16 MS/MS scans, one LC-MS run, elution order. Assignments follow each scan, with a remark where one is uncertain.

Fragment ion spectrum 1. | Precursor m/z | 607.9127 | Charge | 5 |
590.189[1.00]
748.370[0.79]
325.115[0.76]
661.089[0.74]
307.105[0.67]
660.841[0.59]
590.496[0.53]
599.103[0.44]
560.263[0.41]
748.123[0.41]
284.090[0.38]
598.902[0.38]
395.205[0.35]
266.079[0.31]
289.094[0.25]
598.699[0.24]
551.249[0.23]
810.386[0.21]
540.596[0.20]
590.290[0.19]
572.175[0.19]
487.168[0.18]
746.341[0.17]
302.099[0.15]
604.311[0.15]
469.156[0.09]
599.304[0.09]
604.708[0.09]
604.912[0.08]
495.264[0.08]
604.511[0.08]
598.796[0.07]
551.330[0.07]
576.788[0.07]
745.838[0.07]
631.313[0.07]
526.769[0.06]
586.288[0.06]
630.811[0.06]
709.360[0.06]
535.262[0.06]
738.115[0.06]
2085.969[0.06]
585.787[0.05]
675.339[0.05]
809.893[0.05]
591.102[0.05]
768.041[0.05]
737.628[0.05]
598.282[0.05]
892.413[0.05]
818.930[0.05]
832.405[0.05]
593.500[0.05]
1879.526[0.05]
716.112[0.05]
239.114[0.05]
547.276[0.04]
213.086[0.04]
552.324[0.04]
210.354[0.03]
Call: no confident match

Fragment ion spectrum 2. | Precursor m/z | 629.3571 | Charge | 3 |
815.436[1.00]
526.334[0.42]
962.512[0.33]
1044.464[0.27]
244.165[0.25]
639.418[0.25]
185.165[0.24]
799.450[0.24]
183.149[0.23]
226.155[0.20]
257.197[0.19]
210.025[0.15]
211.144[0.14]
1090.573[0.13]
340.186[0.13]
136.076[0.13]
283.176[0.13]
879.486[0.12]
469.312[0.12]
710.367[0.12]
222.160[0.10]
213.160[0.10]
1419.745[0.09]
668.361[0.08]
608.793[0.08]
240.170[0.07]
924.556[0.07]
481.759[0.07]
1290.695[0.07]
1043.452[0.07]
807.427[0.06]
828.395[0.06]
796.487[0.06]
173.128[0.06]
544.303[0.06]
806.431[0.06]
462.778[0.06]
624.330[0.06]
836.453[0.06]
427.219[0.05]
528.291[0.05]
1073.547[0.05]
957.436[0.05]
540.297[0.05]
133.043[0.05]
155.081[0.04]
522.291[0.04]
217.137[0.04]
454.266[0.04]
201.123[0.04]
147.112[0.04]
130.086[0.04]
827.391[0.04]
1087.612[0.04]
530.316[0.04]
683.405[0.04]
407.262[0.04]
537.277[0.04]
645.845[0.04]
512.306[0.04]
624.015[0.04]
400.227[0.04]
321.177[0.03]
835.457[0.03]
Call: unknown

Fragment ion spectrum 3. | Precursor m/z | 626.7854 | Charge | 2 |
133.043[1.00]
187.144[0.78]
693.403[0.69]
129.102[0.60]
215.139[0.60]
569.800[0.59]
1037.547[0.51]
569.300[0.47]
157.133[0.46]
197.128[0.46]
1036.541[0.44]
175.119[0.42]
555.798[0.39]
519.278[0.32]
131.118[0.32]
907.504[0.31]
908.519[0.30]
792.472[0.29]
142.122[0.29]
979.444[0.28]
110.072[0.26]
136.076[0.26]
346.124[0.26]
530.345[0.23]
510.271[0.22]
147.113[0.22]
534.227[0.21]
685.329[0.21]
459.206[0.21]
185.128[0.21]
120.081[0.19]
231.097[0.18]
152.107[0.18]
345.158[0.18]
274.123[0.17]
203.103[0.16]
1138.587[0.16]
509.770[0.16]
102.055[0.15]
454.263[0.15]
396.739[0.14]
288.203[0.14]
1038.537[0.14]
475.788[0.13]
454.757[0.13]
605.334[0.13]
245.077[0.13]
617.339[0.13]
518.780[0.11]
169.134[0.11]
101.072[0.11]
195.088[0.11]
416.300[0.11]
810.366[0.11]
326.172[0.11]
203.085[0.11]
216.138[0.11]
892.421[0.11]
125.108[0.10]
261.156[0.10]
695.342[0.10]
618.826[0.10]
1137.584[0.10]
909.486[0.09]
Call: LC[Carbamidomethyl]SGSWDNSVK
Estimated confidence: 0.45
Also possible: AIC[Carbamidomethyl]PDGTFENK at M+1 - 0.20; something unlisted - 0.35
More than one sequence is compatible with the scan.
Fragment ions (best match):
147.11	y1
892.42	y8
979.44	y9
274.12	b2
129.10	y1-H2O
133.04	imm C(cam)
Apparently also in the isolation window: LTEDVYNKLR (2+, m/z 625.84): y1 175.12, b2 215.14, y2 288.20, y3 416.30, b4 459.21, y4 530.35, y5 693.40, y6 792.47, y7 907.50, y8 1036.54, y9 1137.58

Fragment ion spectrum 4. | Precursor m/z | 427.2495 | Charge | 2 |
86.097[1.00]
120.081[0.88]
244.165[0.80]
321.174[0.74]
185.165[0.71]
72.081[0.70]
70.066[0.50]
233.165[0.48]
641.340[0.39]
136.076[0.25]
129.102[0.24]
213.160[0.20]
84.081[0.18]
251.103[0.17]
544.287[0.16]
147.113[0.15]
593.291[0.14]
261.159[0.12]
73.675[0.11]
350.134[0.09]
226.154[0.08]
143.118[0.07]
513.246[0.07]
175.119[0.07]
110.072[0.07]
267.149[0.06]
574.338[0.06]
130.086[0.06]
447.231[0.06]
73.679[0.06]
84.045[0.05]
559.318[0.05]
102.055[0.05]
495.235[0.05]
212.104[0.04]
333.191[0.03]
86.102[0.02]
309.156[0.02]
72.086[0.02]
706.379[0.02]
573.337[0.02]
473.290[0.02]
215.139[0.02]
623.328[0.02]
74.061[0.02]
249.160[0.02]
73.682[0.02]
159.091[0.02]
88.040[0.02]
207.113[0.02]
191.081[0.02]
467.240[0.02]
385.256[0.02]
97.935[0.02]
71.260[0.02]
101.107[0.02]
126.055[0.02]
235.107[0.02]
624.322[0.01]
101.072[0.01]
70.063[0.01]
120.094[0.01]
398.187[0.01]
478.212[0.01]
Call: VLPPNWK
Estimated confidence: 0.85
Also possible: something unlisted - 0.15
Chemical formula: C42H64N10O9; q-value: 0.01
Fragment ions:
147.11	y1
333.19	y2
447.23	y3
544.29	y4
641.34	y5
321.17	y5 2+
213.16	b2
129.10	y1-H2O
130.09	y1-NH3
185.17	a2
212.10	internal PN
309.16	internal PPN
495.24	internal PPNW
70.07	imm P
72.08	imm V
84.08	imm K-NH3
86.10	imm L/I
101.11	imm K
159.09	imm W

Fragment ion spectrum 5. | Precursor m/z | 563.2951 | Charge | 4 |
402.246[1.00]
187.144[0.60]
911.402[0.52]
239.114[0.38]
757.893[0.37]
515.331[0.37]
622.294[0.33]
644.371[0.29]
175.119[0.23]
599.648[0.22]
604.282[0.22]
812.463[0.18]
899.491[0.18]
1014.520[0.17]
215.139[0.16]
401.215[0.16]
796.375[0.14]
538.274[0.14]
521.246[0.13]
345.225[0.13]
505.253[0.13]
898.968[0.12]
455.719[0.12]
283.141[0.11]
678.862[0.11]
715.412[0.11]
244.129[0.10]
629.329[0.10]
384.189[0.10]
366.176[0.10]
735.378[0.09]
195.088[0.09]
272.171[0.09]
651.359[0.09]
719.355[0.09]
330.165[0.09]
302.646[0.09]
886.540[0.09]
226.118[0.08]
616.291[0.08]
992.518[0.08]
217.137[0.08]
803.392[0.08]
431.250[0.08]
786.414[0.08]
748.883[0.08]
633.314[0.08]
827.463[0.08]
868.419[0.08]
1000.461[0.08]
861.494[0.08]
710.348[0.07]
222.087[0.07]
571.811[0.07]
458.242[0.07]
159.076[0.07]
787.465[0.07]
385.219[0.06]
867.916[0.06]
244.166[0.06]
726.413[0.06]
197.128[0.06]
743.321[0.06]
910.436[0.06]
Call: no peptide assigned

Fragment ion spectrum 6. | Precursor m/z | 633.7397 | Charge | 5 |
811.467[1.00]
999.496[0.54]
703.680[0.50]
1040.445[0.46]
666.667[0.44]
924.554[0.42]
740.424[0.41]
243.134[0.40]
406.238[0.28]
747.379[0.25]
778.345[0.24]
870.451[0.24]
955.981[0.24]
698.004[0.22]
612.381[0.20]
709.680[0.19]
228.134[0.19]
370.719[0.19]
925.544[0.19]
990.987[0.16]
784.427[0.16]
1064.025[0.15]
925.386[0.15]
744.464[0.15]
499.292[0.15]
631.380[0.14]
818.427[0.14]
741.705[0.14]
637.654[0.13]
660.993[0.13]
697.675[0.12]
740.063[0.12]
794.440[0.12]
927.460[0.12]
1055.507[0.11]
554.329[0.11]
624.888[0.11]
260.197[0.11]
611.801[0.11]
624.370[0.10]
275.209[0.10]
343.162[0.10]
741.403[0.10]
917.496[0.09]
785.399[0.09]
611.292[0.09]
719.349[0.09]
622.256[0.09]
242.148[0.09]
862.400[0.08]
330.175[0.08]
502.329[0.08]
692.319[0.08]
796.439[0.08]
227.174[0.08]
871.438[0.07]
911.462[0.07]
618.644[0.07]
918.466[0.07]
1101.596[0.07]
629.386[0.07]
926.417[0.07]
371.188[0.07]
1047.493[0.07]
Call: unassigned

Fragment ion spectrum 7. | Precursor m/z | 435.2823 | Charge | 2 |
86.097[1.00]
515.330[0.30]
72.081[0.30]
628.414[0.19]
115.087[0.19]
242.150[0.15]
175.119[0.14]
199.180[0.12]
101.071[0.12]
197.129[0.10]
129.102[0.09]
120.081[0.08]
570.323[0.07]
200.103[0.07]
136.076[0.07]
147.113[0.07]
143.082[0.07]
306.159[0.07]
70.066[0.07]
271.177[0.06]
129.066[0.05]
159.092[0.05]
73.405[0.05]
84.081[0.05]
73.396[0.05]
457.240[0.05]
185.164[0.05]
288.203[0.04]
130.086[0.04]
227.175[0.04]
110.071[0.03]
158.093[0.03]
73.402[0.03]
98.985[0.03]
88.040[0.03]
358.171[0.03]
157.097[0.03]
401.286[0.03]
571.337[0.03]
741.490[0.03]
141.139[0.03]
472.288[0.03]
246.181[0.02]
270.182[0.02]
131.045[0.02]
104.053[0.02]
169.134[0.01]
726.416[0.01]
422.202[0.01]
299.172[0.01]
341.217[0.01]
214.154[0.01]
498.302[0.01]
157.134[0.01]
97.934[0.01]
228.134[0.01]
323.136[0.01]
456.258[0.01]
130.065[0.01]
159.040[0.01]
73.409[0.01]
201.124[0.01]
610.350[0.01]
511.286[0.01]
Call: GALINLLR
Estimated confidence: 0.95
Chemical formula: C39H72N12O10; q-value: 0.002
Fragment ions:
175.12	y1
288.20	y2
401.29	y3
515.33	y4
628.41	y5
129.07	b2
242.15	b3
158.09	y1-NH3
271.18	y2-NH3
498.30	y4-NH3
101.07	a2
214.15	a3
199.18	internal LI-CO
227.18	internal LI
228.13	internal IN
341.22	internal LIN
86.10	imm L/I

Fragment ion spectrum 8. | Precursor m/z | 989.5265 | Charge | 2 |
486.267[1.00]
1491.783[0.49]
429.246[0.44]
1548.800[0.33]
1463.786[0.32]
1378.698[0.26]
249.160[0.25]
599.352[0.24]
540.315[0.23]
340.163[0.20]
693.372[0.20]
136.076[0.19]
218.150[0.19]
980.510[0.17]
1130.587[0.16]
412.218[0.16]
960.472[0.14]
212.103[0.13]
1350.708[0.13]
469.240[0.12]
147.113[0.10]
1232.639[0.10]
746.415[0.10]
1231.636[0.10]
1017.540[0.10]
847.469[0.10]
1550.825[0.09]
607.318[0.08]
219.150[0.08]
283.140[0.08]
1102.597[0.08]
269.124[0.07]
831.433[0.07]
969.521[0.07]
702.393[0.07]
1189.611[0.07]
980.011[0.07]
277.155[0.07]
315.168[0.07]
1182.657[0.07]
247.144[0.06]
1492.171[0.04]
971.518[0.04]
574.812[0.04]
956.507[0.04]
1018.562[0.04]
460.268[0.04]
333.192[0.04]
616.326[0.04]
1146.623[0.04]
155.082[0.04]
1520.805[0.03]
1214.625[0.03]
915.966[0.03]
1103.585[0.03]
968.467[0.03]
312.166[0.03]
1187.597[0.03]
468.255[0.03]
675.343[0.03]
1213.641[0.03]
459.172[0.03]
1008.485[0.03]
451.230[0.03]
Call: not identified

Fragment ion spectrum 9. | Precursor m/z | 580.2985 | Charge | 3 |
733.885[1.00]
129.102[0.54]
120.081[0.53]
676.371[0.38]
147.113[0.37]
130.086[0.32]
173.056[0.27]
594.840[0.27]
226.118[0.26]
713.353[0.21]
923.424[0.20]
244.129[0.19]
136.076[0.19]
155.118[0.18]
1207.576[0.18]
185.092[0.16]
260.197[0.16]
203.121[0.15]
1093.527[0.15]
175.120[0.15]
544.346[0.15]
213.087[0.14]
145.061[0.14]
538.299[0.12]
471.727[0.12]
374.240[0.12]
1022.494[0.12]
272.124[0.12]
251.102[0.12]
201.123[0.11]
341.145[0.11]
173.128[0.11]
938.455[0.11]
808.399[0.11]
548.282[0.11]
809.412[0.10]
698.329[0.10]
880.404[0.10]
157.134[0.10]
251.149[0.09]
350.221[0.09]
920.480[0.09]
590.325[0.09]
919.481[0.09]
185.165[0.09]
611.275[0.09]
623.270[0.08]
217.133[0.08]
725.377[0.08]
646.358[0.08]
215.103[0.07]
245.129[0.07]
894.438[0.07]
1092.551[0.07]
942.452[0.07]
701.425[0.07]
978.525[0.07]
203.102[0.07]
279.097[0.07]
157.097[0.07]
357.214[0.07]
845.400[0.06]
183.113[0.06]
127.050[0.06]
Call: none found

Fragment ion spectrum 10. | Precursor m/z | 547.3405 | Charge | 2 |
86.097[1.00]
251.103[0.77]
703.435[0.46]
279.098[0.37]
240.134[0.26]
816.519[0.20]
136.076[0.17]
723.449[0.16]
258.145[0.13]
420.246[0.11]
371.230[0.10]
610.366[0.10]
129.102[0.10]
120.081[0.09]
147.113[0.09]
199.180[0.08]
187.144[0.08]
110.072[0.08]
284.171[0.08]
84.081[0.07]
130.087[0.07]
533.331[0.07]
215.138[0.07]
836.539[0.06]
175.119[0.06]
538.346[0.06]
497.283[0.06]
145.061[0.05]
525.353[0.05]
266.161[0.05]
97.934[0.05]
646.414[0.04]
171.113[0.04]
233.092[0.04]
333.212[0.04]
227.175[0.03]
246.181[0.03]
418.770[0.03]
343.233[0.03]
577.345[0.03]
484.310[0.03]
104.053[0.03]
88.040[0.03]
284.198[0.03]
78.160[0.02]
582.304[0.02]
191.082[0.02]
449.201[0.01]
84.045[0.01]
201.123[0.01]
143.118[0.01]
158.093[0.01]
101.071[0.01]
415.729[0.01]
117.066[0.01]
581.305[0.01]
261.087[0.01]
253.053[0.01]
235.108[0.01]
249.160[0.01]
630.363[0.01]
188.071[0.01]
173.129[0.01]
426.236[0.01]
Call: LGVTPTLKHK
Estimated confidence: 0.60
Also possible: something unlisted - 0.40
Fragment ions:
147.11	y1
284.17	y2
525.35	y4
723.45	y6
171.11	b2
371.23	b4
129.10	y1-H2O
130.09	y1-NH3
266.16	y2-H2O
143.12	a2
343.23	a4
240.13	internal GVT-H2O
258.15	internal GVT
577.35	internal PTLKH
84.08	imm K-NH3
86.10	imm L/I
110.07	imm H

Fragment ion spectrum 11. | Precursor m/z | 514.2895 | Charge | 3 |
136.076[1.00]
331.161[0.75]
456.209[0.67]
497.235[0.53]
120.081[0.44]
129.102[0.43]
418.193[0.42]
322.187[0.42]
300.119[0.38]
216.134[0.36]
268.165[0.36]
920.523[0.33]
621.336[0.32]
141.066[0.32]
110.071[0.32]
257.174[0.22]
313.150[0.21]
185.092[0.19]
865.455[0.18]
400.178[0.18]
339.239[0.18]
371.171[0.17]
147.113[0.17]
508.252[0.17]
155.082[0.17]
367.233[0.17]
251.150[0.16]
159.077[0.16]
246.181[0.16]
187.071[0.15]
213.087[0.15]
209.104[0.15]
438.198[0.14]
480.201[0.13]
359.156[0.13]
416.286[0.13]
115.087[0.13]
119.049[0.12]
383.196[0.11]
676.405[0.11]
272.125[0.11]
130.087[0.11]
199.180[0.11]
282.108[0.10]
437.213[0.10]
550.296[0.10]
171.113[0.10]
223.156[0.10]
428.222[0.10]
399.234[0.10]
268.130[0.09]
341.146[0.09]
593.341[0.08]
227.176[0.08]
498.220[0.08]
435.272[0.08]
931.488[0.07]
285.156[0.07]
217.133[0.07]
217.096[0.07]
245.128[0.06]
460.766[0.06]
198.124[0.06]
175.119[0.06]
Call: no peptide assigned

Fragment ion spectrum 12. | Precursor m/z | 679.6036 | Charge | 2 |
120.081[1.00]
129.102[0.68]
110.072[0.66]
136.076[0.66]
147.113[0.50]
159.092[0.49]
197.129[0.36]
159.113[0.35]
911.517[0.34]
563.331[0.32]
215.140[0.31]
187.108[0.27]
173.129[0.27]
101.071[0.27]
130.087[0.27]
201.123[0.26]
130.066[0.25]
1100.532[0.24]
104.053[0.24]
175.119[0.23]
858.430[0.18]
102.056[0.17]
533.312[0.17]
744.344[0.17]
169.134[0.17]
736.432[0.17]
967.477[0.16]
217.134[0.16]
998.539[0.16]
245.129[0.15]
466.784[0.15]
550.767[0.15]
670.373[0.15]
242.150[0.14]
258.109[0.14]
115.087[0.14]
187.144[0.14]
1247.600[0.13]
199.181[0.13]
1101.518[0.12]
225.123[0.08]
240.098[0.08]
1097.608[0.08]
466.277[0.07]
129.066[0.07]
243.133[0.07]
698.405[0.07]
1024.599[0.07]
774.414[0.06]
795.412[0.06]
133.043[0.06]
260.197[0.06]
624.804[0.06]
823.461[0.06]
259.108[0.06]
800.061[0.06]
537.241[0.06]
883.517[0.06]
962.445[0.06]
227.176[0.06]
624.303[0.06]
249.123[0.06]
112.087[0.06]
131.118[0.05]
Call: no confident match

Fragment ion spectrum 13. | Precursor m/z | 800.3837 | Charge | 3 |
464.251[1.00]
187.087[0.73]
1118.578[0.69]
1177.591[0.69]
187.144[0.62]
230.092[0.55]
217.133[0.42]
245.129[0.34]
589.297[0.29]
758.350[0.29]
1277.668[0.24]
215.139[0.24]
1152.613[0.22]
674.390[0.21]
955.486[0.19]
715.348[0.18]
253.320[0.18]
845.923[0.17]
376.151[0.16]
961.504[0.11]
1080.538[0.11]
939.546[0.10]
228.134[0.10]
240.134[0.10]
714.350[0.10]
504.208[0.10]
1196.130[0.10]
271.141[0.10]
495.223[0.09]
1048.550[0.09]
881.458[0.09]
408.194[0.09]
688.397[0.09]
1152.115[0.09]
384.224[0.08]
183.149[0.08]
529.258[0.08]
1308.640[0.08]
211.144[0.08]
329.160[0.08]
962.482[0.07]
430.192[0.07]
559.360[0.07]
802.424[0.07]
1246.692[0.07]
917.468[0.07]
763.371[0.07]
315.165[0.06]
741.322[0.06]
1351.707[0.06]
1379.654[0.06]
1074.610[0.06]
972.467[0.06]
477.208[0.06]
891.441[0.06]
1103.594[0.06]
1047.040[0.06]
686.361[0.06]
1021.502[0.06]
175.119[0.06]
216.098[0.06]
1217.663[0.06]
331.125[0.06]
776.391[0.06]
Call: no reliable match

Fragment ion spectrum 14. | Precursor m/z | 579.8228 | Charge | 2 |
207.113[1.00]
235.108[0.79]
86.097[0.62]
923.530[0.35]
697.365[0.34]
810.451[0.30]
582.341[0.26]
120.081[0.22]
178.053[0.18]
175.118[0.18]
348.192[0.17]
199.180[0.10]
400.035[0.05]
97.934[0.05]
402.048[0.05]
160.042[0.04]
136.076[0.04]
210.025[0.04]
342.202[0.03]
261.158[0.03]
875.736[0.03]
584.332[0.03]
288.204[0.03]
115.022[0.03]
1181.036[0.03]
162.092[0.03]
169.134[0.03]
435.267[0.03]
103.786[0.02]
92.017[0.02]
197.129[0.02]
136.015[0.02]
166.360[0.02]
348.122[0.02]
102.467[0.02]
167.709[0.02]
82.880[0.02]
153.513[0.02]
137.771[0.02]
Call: no reliable match

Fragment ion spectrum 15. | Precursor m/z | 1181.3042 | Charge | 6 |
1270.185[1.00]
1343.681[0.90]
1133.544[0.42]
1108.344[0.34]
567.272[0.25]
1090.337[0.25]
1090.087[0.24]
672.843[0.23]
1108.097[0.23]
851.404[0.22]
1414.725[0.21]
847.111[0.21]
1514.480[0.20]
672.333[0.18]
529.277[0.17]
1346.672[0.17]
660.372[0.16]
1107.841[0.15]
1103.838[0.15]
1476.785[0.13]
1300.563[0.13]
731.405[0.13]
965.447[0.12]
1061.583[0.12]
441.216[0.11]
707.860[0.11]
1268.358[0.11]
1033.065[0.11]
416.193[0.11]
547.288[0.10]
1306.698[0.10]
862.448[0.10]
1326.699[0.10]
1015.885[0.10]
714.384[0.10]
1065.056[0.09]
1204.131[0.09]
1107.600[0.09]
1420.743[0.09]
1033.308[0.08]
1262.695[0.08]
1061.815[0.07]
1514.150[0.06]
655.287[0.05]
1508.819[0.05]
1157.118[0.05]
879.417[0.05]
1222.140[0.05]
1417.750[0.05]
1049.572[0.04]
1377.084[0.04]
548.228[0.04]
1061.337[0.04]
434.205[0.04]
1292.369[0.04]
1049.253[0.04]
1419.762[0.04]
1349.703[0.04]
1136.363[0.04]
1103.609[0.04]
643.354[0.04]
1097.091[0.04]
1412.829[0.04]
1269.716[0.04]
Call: unidentified

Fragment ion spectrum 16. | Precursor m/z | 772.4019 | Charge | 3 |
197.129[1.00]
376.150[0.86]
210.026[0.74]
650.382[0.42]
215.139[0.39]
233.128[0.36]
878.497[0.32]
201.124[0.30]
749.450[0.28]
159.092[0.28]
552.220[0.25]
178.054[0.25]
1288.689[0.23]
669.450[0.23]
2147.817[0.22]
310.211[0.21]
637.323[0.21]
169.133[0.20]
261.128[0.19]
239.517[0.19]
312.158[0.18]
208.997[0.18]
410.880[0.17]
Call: no peptide assigned

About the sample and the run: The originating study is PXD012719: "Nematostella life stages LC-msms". Sample organism: Nematostella vectensis. The proteins underwent trypsin digestion. Instrument: Q Exactive (fragmentation by HCD).